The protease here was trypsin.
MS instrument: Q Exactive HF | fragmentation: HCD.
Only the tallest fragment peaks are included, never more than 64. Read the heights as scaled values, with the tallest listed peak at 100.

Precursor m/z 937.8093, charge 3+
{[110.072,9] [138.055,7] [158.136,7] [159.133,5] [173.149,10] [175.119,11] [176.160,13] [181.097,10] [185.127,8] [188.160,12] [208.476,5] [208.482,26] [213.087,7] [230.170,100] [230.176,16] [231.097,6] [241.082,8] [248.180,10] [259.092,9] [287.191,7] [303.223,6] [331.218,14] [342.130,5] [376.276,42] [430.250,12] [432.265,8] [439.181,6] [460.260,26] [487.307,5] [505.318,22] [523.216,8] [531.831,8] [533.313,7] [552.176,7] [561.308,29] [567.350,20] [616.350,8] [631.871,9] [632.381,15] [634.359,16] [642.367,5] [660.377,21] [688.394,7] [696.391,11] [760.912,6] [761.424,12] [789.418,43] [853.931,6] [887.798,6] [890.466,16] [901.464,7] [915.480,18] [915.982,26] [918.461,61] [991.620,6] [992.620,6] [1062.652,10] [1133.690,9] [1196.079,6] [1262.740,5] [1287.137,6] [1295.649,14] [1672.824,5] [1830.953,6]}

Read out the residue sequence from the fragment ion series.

The neutral mass of the precursor (m/z 937.8093, 3+) is 2810.406 Da.

y series, reading in from the C-terminus, initial value water plus a proton (19.018):
y1 376.276: +357.258 = K(+229.16)
y2 505.318: +129.042 = E
y3 634.359: +129.041 = E
y4 991.620: +357.261 = K(+229.16)
y5 1062.652: +71.032 = A
y6 1133.690: +71.038 = A
y7 1262.740: +129.050 = E
From the final y ion to the whole peptide (MH+): 1548.67 = a gap, not read here

b ladder, read from the N-terminal end, beginning with a proton (1.007):
b1 331.218: +330.211 = T with the terminal +229.16
b2 460.260: +129.042 = E
b3 561.308: +101.048 = T
b4 660.377: +99.069 = V
b5 789.418: +129.041 = E
b6 918.461: +129.043 = E

b 918.461 plus y 1262.740 differs from the neutral mass plus two protons by 631.22 = a gap, not read here

The steps fix [+229.1629]-TETVEE[631.22 Da]EAAK[+229.1629]EEK[+229.1629], where a mass stands for residues that they leave open.

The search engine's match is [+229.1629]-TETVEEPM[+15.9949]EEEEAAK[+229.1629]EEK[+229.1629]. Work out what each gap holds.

PM[+15.9949]EEE weighs 631.216, for the gap of 631.22.
Peptide mass: 2810.399 Da (calculated).

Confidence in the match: almost certain, 99%
Peak annotations: 376.276 y1+, 505.318 y2+, 634.359 y3+, 991.620 y4+, 1062.652 y5+, 531.831 y5++, 1133.690 y6+, 567.350 y6++, 1262.740 y7+, 631.871 y7++, 696.391 y8++, 760.912 y9++, 331.218 b1+, 460.260 b2+, 561.308 b3+, 660.377 b4+, 789.418 b5+, 918.461 b6+, 487.307 y2-H2O+, 616.350 y3-H2O+, 642.367 b4-H2O+, 303.223 a1+, 432.265 a2+, 533.313 a3+, 632.381 a4+, 761.424 a5+, 890.466 a6+, 213.087 internal-ET-H2O, 231.097 internal-ET, 241.082 internal-EE-H2O, 259.092 internal-EE, 230.170 cleaved tag, 992.620 y4+ isotope